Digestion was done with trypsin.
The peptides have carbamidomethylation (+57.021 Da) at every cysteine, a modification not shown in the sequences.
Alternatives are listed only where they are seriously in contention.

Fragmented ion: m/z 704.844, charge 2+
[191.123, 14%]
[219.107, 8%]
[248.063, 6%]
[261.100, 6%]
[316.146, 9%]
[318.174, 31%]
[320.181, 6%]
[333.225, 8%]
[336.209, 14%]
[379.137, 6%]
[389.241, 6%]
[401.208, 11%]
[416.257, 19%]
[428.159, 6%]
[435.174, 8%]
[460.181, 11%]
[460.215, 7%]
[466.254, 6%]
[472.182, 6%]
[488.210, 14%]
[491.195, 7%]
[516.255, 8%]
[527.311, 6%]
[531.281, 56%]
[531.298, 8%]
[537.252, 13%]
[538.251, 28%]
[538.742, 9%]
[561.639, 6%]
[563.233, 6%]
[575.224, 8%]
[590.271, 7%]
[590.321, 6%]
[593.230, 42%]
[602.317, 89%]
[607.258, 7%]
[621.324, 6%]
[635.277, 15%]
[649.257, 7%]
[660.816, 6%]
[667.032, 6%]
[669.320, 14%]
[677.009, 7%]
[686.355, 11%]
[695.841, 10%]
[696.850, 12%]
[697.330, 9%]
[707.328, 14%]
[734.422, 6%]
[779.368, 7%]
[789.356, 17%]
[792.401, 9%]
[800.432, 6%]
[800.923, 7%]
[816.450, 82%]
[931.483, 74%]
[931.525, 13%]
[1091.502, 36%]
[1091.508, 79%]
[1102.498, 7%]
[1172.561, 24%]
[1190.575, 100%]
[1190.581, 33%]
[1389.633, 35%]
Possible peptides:
1. AFVCDLTADQIR, probability 99%
Calculated mass: 1407.6816 Da | Backbone bonds with an ion: 8 of 11 | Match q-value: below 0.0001 | Observed mass: 1407.673 Da | Order taken from the database: L6-T7, Q10-R12
Peaks accounted for: 602.317 -> y5; 816.450 -> y7; 1091.508 -> y9; 931.483 -> y8; 531.281 -> y4; 593.230 -> b5; 1190.581 -> y10; 318.174 -> b3; 1172.561 -> y10-18; 416.257 -> y3; 789.356 -> b7-18; 488.210 -> int. VCDL; 669.320 -> y11(2+); 537.252 -> y9-18(2+); 686.355 -> y6-17; 695.841 -> precursor-18(2+); 575.224 -> b5-18; 219.107 -> b2; 466.254 -> y8(2+); 660.816 -> y11-17(2+)